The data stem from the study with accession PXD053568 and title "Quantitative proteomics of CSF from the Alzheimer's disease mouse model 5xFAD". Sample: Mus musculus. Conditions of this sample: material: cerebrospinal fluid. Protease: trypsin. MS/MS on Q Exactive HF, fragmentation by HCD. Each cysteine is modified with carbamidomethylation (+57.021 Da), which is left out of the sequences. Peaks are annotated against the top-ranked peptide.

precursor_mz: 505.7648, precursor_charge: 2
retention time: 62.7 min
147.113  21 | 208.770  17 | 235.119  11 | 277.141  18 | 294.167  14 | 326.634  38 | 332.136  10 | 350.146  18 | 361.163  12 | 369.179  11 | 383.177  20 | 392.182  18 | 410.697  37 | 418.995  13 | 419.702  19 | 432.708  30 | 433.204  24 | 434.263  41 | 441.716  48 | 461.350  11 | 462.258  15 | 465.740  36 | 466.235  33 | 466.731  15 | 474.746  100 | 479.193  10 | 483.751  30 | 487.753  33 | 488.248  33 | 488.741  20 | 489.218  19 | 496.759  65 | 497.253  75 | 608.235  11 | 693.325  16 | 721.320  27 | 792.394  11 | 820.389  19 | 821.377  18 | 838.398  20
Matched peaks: no ion series assigned
Assignment: unknown
Measured neutral mass: 1009.515 Da